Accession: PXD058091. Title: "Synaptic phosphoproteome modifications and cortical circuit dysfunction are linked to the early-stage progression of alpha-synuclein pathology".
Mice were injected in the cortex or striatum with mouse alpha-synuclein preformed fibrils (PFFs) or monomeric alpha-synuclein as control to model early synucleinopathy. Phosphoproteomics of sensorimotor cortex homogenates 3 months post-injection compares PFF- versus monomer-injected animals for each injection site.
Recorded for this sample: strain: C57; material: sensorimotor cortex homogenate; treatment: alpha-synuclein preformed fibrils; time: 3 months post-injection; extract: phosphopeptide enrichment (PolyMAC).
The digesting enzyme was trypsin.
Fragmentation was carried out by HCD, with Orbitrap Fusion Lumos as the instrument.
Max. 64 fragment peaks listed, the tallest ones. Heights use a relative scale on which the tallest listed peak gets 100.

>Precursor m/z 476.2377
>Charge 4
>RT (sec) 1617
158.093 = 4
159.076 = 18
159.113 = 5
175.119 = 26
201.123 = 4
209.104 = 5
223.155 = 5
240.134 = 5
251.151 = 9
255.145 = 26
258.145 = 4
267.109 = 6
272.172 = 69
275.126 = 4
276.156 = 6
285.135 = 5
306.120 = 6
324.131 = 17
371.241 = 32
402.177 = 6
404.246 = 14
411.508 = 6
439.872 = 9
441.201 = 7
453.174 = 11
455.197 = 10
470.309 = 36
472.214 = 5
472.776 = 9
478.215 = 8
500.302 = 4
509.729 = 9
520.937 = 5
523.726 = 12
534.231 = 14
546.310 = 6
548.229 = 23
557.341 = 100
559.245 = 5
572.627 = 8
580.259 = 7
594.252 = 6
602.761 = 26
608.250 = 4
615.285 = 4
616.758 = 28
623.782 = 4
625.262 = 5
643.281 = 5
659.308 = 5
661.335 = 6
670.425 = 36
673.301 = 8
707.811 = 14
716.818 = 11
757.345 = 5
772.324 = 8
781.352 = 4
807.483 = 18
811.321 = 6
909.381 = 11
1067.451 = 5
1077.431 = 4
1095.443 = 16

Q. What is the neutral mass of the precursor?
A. Mass (neutral) 1900.922 Da, computed as (m/z − 1.00728) × 4.

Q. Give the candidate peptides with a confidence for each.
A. DAHEKDDFHHLSVVPR
Match confidence: 99%

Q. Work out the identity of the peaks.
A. y5 at 557.341; y2 at 272.172; y6 at 670.425; y4 at 470.309; y3 at 371.241; b10²⁺ at 616.758; y1 at 175.119; y2-NH3 at 255.145; b9²⁺ at 548.229; a2 at 159.076; y7 at 807.483; b3 at 324.131; b9 at 1095.443; y7²⁺ at 404.246; b12-H2O²⁺ at 707.811; b12²⁺ at 716.818; b4 at 453.174; internal HL at 251.151; y8²⁺ at 472.776; y14³⁺ at 572.627; b11²⁺ at 673.301; b12³⁺ at 478.215; y11²⁺ at 661.335; b10³⁺ at 411.508; internal HE at 267.109; y9²⁺ at 546.310; b3-H2O at 306.120; b7 at 811.321; b13-H2O²⁺ at 757.345; internal HL-CO at 223.155; internal FH at 285.135; internal AH at 209.104; a9 at 1067.451; internal EK-H2O at 240.134; internal EK at 258.145; internal LS at 201.123; b10-NH3²⁺ at 608.250; internal HH at 275.126; y1-NH3 at 158.093; b9-H2O at 1077.431

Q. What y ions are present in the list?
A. y1, y2, y3, y4, y5, y6, y7, y8, y9, y11 and y14.

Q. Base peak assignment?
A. m/z 557.341: y5, the last 5 residues (SVVPR), charge 1+.

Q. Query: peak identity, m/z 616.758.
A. mz=616.758; ion=b10²⁺; description=the first 10 residues (DAHEKDDFHH), charge 2+